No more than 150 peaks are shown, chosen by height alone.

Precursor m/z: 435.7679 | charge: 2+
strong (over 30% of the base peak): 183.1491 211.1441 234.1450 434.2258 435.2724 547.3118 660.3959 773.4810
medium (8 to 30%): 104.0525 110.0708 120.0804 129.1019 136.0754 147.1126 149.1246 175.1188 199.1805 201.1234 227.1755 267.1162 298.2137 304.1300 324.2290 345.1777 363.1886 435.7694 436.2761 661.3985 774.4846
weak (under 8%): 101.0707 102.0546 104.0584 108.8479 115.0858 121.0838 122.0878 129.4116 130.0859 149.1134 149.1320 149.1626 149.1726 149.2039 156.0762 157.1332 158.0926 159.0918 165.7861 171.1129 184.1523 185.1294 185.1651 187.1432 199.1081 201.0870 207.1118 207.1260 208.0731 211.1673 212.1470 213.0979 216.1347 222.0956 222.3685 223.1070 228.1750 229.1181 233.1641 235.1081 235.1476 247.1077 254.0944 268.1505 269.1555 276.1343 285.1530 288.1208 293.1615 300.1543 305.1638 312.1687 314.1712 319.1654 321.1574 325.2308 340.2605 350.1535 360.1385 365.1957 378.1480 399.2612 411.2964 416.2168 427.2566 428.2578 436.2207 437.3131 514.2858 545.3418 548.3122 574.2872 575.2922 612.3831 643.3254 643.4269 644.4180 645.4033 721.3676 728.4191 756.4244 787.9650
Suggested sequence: PLLLAESK (confident)
Share of listed intensity explained: 57%; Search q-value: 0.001; Protein: Intermembrane lipid transfer protein VPS13C (VPS13C, Q709C8); Organism: Homo sapiens; Observed mass: 869.521 Da; Termini: one end was not made by the enzyme; Residues the ladder does not order: L4-A5
Peak labels:
- E immonium, 102.0546
- y1-H2O, 129.1019
- y1-NH3, 130.0859
- y1, 147.1126
- int LA-CO, 157.1332
- a2, 183.1491
- a2 13C, 184.1523
- int LA, 185.1294
- int LL-CO, 199.1805
- int AE, 201.0870
- b2, 211.1441
- b2 13C, 212.1470
- y2-H2O, 216.1347
- int LL, 227.1755
- y2, 234.1450
- y2 13C, 235.1476
- int AES, 288.1208
- int LLA, 298.2137
- int LAE, 314.1712
- b3, 324.2290
- b3 13C, 325.2308
- int LLL, 340.2605
- y3-H2O, 345.1777
- y3, 363.1886
- int LLLA, 411.2964
- y4-H2O, 416.2168
- precursor-NH3 2+, 427.2566
- precursor 2+, 435.7694
- y5, 547.3118
- y5 13C, 548.3122
- y6, 660.3959
- y6 13C, 661.3985
- y7, 773.4810
- y7 13C, 774.4846

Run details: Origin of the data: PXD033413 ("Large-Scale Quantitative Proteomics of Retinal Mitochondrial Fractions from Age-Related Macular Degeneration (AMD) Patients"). Taxon: Homo sapiens. Sample conditions: material: retinal pigment epithelium, organelle-enriched fraction; clinical group: early AMD (Minnesota Grading System stage 2). Digestion protease: trypsin. Run on Orbitrap Fusion Lumos.